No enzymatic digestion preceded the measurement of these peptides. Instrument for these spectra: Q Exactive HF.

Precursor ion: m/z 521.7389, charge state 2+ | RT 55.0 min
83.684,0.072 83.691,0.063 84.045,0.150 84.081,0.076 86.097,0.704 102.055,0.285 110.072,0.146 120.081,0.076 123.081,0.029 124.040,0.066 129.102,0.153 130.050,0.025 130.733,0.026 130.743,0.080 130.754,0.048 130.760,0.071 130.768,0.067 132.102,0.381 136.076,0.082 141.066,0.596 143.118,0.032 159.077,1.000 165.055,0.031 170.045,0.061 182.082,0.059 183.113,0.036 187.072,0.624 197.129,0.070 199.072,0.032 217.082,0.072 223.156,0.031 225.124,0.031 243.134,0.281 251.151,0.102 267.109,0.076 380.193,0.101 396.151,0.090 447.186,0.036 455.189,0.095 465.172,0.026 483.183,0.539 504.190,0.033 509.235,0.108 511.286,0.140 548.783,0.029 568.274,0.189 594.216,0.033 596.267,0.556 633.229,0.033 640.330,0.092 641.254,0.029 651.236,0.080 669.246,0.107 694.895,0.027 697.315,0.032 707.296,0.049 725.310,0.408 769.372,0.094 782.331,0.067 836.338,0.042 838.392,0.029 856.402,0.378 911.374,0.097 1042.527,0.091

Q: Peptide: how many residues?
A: 9 residues.

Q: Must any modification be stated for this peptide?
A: No modifications to list.

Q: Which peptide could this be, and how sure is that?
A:
1. GESEEHIEL, probability 0.99

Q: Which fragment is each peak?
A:
* 84.045 = E-H2O immonium
* 86.097 = L/I immonium
* 102.055 = E immonium
* 110.072 = H immonium
* 132.102 = y1
* 159.077 = a2
* 187.072 = b2
* 199.072 = int(ES-H2O)
* 217.082 = int(ES)
* 223.156 = int(HI-CO)
* 243.134 = y2-H2O
* 251.151 = int(HI)
* 267.109 = int(EH)
* 380.193 = int(EHI)
* 396.151 = int(EEH)
* 447.186 = b8-H2O++
* 483.183 = int(SEEH)
* 509.235 = int(EEHI)
* 511.286 = y4
* 640.330 = y5
* 641.254 = a6
* 651.236 = b6-H2O
* 669.246 = b6
* 769.372 = y6
* 782.331 = b7
* 838.392 = y7-H2O
* 856.402 = y7
* 911.374 = b8

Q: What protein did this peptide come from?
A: Embigin (EMB, Q6PCB8), residues 244 to 252.

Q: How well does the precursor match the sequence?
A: Computed m/z 521.7380, giving +1.7 ppm error.

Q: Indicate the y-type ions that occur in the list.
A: y1, y4, y5, y6 and y7.

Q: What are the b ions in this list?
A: b2, b6, b7 and b8.